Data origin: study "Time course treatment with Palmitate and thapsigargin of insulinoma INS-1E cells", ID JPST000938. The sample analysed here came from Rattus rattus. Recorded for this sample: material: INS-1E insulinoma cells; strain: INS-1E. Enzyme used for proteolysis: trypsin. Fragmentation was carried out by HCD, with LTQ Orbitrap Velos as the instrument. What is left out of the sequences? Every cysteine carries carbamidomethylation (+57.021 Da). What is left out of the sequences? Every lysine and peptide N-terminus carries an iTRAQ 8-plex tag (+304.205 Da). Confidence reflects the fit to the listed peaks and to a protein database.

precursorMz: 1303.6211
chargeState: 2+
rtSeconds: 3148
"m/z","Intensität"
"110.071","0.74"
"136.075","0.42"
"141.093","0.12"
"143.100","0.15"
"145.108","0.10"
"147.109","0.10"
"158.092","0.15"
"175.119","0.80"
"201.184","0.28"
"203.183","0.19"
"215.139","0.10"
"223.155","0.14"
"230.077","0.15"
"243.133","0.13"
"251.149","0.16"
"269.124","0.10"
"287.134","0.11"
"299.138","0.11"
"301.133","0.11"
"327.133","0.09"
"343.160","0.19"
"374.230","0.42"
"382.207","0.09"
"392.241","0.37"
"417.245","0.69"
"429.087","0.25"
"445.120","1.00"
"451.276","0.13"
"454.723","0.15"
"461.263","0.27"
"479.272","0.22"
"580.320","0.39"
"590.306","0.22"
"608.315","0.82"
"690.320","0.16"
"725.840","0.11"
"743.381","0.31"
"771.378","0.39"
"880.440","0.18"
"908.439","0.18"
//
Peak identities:
m/z 175.119: y1
m/z 417.245: y3
m/z 392.241: b1
m/z 479.272: b2
m/z 608.315: b3
m/z 771.378: b4
m/z 908.439: b5
m/z 690.320: b9++
m/z 725.840: b10++
m/z 158.092: y1-NH3
m/z 287.134: y2-NH3
m/z 461.263: b2-H2O
m/z 590.306: b3-H2O
m/z 451.276: a2
m/z 580.320: a3
m/z 743.381: a4
m/z 880.440: a5
m/z 215.139: int LE-CO
m/z 223.155: int HL-CO
m/z 230.077: int DN
m/z 243.133: int LE
m/z 251.149: int HL
m/z 299.138: int YY-CO
m/z 301.133: int YH
m/z 327.133: int YY
m/z 343.160: int LND
m/z 110.071: imm H
m/z 136.075: imm Y
What it could be:
* SSEYHLEDNAAYYLNDLER: 99%
PTMs: only the fixed ones; Elemental formula: C107[13C]7H168N29[15N]O40; Mass error: +1.4 ppm; Matched intensity: 73%; From protein: Guanine nucleotide-binding protein G(z) subunit alpha (Gnaz, P19627); Residues: 144-162